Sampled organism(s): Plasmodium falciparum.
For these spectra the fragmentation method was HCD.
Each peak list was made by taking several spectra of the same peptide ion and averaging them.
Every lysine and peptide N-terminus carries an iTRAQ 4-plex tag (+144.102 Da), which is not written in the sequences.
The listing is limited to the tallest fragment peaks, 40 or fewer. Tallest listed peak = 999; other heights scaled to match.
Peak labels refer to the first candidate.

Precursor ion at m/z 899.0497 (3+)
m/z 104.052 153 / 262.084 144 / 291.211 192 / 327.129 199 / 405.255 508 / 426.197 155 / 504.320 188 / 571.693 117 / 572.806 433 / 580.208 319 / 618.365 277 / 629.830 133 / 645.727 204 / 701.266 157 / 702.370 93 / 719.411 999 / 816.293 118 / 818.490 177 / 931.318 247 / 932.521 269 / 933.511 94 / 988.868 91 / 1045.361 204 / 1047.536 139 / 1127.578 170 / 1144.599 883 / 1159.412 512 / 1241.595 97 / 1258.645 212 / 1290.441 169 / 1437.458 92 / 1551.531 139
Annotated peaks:
291.21	y1
405.26	y2
504.32	y3
618.37	y4
719.41	y5
818.49	y6
932.52	y7
1047.54	y8
1144.60	y9
572.81	y9^2+
1258.65	y10
629.83	y10^2+
701.27	b4
816.29	b5
931.32	b6
1045.36	b7
1159.41	b8
1290.44	b9
1437.46	b10
1551.53	b11
702.37	y5-NH3
1127.58	y9-NH3
1241.60	y10-NH3
262.08	int(M(ox)N)
327.13	int(NPD)
426.20	int(PDNV)
104.05	imm M
933.51	y7 iso1
What it could be:
1. YM(ox)MDDDNNMM(ox)NPDNVTNVNK (55%)
2. YMM(ox)DDDNNMM(ox)NPDNVTNVNK (40%)
The doubt is over which residue is modified.